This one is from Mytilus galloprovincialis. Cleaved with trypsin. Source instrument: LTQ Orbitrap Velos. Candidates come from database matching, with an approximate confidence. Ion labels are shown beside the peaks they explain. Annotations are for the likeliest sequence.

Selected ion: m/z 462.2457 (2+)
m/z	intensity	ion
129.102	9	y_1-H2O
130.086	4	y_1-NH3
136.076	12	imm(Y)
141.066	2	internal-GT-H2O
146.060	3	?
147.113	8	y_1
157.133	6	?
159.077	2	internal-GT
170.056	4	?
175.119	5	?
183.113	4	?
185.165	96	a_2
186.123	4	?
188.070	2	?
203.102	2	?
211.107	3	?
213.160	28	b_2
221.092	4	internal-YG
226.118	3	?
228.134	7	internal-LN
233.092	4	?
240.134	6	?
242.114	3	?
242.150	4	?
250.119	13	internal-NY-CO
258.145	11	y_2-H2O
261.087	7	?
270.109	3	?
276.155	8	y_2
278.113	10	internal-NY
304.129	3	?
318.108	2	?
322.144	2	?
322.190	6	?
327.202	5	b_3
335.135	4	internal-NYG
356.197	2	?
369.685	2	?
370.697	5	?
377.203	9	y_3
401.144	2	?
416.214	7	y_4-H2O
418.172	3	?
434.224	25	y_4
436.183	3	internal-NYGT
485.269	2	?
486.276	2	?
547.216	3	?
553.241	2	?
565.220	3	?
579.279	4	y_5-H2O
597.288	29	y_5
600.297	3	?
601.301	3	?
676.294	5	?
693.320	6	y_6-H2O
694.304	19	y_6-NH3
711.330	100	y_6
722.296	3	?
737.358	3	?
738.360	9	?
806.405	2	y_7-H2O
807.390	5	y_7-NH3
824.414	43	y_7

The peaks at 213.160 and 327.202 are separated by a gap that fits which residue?
The match is asparagine (N): gap 114.042, residue mass 114.043.

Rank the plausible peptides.
VLNYGTEK
Assignment confidence: 0.99
Other contenders: -

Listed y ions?
y1, y2, y3, y4, y5, y6 and y7.